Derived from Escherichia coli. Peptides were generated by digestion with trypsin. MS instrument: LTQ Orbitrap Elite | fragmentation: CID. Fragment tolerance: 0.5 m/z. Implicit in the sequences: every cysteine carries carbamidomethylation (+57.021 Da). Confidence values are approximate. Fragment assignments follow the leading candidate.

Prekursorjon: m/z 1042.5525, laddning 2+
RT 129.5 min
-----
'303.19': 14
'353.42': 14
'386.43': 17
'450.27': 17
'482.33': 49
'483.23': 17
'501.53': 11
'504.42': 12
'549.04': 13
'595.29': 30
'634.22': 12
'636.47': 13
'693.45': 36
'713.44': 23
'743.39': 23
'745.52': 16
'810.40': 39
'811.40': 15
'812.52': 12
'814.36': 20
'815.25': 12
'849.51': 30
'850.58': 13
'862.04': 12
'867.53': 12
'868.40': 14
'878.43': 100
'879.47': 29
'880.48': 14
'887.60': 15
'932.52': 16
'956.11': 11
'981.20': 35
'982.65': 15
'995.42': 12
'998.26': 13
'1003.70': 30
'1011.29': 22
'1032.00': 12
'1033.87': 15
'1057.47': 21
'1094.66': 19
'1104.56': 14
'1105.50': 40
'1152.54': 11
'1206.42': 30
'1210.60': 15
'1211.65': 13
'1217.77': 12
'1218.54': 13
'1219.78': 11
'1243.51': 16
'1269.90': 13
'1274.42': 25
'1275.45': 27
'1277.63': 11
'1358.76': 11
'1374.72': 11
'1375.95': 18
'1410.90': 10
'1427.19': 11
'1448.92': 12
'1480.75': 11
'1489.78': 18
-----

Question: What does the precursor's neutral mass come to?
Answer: 2083.090 Da = 2 × (m/z − 1.00728).

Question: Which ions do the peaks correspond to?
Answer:
  303.19 y2+
  353.42 b3+
  450.27 y3+
  482.33 b4+
  483.23 b4+ M+1
  595.29 b5+
  636.47 y5+
  693.45 y6+
  745.52 y14++
  810.40 b7+
  811.40 b7+ M+1
  849.51 b8-H2O+
  850.58 b8-H2O+ M+1
  867.53 b8+
  878.43 y8+
  879.47 y8+ M+1
  1033.87 p-H2O++
  1104.56 y10+
  1206.42 b11+
  1217.77 y11+
  1277.63 b12+
  1358.76 y13-NH3+
  1374.72 b13-NH3+
  1375.95 y13+
  1448.92 b14+
  1489.78 y14+

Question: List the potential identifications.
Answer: [Gln->pyro-Glu]-QIQEINTGILIANGADM[Oxidation]KR (confidence 0.99)